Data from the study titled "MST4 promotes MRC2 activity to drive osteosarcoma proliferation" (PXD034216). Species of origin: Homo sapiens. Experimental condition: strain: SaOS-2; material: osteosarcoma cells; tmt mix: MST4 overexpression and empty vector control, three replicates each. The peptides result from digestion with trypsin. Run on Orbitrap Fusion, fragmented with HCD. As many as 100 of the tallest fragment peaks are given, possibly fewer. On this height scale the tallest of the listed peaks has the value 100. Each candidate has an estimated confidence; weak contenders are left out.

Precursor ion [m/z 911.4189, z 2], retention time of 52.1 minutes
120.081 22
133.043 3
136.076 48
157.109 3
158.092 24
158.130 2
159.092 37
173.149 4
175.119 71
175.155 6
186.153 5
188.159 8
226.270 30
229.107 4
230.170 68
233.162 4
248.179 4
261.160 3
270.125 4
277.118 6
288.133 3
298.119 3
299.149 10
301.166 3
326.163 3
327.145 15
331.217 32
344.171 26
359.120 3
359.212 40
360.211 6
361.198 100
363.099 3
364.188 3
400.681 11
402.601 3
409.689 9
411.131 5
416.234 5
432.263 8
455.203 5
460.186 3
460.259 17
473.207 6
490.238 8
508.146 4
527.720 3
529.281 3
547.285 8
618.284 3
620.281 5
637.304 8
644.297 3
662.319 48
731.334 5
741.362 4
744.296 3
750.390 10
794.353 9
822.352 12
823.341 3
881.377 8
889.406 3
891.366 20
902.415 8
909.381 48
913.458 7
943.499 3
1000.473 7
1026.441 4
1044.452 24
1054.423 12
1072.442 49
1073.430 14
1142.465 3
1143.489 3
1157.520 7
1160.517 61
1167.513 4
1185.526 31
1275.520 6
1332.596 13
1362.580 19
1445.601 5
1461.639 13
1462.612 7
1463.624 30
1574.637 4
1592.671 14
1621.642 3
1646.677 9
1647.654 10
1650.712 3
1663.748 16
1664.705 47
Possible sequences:
1. (+229.16)-ETSDC(+57.02)SYLFEWR - 99%
Modified residues: a TMT 6/10/11-plex tag on the N-terminus and carbamidomethylation on C5 | Molecular formula: C78[13C]4H117N18[15N]O26S | Calculated monoisotopic mass: 1820.8242 Da | Intensity explained: 72% | Bonds covered: 10 of 11 | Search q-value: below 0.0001 | Species: Homo sapiens
Annotation:
m/z 120.08: imm(F)
m/z 133.04: imm(C(cam))
m/z 136.08: imm(Y)
m/z 157.11: y1-18
m/z 158.09: y1-17
m/z 159.09: imm(W)
m/z 175.12: y1
m/z 230.17: cleaved tag
m/z 233.16: internal-LF-28
m/z 261.16: internal-LF
m/z 277.12: internal-FE
m/z 331.22: a1
m/z 344.17: y2-17
m/z 359.21: b1
m/z 361.20: y2
m/z 363.10: internal-SDC(+57.02)
m/z 364.19: internal-SYL
m/z 411.13: internal-C(+57.02)SY
m/z 432.26: a2
m/z 460.26: b2
m/z 490.24: y3
m/z 529.28: b3-18
m/z 620.28: y4-17
m/z 637.30: y4
m/z 662.32: b4
m/z 750.39: y5
m/z 794.35: a5
m/z 822.35: b5
m/z 891.37: b6-18
m/z 902.42: precursor-18^2
m/z 909.38: b6
m/z 913.46: y6
m/z 1044.45: a7
m/z 1072.44: b7
m/z 1143.49: y8-17
m/z 1160.52: y8
m/z 1167.51: b8-18
m/z 1185.53: b8
m/z 1332.60: b9
m/z 1362.58: y10
m/z 1445.60: y11-18
m/z 1461.64: b10
m/z 1463.62: y11